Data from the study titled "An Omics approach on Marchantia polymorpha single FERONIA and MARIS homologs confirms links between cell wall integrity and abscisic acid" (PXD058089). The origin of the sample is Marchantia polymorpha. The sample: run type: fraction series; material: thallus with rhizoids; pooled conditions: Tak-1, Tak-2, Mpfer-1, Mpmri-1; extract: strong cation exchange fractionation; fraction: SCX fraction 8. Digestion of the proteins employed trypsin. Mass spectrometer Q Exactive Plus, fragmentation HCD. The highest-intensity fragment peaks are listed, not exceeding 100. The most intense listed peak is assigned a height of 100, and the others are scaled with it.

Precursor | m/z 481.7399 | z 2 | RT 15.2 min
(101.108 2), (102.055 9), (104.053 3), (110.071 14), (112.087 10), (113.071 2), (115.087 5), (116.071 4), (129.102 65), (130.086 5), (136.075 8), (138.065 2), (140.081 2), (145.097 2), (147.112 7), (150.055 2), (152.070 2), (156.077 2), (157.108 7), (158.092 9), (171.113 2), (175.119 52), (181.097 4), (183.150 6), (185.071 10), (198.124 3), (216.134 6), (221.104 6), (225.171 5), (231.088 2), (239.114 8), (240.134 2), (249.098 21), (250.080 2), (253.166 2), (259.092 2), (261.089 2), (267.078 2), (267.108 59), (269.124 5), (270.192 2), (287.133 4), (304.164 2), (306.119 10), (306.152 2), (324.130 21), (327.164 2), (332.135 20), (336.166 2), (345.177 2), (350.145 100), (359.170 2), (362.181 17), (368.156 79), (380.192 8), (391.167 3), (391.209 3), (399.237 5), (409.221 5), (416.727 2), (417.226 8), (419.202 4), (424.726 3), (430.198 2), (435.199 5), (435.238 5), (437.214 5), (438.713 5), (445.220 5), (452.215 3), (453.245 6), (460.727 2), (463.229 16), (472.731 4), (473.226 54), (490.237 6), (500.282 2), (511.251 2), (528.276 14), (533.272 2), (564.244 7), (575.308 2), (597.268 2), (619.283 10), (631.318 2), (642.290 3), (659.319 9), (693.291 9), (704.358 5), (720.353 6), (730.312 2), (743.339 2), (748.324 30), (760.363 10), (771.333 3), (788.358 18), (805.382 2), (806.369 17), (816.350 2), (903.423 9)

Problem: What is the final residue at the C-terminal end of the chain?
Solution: Arginine, written R.

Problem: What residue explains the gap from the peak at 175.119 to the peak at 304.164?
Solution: The peaks are 129.045 apart, matching glutamate (E) with residue mass 129.043.

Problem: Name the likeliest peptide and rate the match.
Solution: RIEEMER
Confidence: 0.99

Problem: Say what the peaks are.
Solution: 175.119 y_1, 304.164 y_2, 435.199 y_3, 564.244 y_4, 693.291 y_5, 806.369 y_6, 270.192 b_2, 399.237 b_3, 528.276 b_4, 659.319 b_5, 788.358 b_6, 157.108 y_1-H2O, 158.092 y_1-NH3, 287.133 y_2-NH3, 253.166 b_2-NH3, 511.251 b_4-NH3, 642.290 b_5-NH3, 771.333 b_6-NH3, 500.282 a_4, 631.318 a_5, 760.363 a_6, 472.731 parent-H2O^2, 473.226 parent-NH3^2, 102.055 Imm-E, 104.053 Imm-M, 112.087 Imm-R-NH3
Further peaks fit a co-eluting peptide: SKEEWER [z=2] - 216.134 b_2, 345.177 b_3, 490.237 y_3, 619.283 y_4, 748.324 y_5